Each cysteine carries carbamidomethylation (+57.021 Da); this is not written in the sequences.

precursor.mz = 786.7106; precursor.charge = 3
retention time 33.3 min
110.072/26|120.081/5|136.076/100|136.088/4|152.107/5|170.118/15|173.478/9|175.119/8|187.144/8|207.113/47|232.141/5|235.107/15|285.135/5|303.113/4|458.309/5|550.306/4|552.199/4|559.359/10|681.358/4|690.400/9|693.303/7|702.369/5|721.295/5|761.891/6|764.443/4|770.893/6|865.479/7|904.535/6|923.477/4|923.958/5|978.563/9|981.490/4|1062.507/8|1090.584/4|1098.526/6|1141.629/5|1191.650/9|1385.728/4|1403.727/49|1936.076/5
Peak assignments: 110.072 imm. H, 120.081 imm. F, 136.076 imm. Y, 175.119 y1, 207.113 a2, 232.141 y2, 235.107 b2, 285.135 int. FH, 458.309 y4, 559.359 y5, 690.400 y6, 702.369 y12²⁺, 761.891 y13-H2O²⁺, 770.893 y13²⁺, 904.535 y7, 923.477 y16²⁺, 1062.507 y18²⁺, 1090.584 y9, 1191.650 y10, 1385.728 y12-H2O, 1403.727 y12
Best hit: YAYDSAFHPDTGEK[+86.0368]MTLIGR, 90%
Modified residues: hydroxyisobutyrylation on K14 | Elemental formula: C105H156N26O34S | Calculated monoisotopic mass: 2357.0998 Da | Precursor mass error: +4.3 ppm | Matched intensity: 75% | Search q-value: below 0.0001 | Protein: Sideroflexin-1 (Sfxn1, Q99JR1) | Location: 73-92 | Protein's organism: Mus musculus | Observed mass: 2357.110 Da | Order taken from the database: Y1-A2, Y3-D4, S5-F7, P9-D10, G12-E13

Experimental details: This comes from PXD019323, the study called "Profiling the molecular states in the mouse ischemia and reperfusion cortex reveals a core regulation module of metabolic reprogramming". The sample originates from Mus musculus. Proteolytic enzyme: trypsin. Fragmentation was carried out by HCD, with Q Exactive Plus as the instrument.